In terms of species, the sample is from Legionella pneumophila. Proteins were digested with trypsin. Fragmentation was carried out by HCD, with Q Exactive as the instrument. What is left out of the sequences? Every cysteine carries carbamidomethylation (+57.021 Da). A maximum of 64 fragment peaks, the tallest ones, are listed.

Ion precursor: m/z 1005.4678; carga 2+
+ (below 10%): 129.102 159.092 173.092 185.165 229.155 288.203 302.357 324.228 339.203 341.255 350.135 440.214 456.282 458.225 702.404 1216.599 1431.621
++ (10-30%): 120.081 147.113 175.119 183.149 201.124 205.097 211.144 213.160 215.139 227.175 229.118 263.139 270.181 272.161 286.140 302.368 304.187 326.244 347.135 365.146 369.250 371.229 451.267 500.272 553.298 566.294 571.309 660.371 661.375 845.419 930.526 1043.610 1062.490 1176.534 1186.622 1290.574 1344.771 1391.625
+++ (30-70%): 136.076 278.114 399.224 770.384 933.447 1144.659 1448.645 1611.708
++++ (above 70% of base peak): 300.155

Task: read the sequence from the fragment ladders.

With a charge of 2+, the precursor at m/z 1005.4678 amounts to 2008.921 Da as a neutral molecule.

y series | from C-terminus | start H2O + H+ (19.018):
y1 175.119: +156.101 = R
y2 288.203: +113.084 = L/I
y3 451.267: +163.064 = Y
y4 566.294: +115.027 = D
y6 770.384: +204.090 = a gap, perhaps F + G
y7 933.447: +163.063 = Y
y8 1062.490: +129.043 = E
y9 1176.534: +114.044 = N
y10 1290.574: +114.040 = N
y11 1391.625: +101.051 = T
y12 1448.645: +57.020 = G
y13 1611.708: +163.063 = Y
Between the last y ion and the whole peptide (MH+): 398.22 = a gap (residues unknown)

b ladder, read from the N-terminal end, beginning with a proton (1.007):
b(n) 300.155: +299.148 = a gap, perhaps L/I + W
b(n) 399.224: +99.069 = V

The steps fix <gap 299.148>VYGTNNEY<gap 204.090>DYLR, where a mass stands for residues that they leave open. I and L are not distinguished.

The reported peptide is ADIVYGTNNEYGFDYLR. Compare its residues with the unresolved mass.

299.148: ADI, 299.148 by calculation
204.090: GF, 204.090 by calculation
Peptide mass: 2008.917 Da (calculated).

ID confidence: firm, 99%
Peak identities:
- 120.081: imm. F
- 136.076: imm. Y
- 175.119: y1
- 185.165: IV-CO internal
- 201.124: DI-CO internal
- 205.097: GF internal
- 213.160: IV internal
- 229.118: DI internal
- 263.139: VY internal
- 272.161: a3
- 288.203: y2
- 300.155: b3
- 350.135: EYG internal
- 371.229: a4
- 399.224: b4
- 451.267: y3
- 566.294: y4
- 770.384: y6
- 933.447: y7
- 1062.490: y8
- 1176.534: y9
- 1290.574: y10
- 1391.625: y11
- 1431.621: y12-NH3
- 1448.645: y12
- 1611.708: y13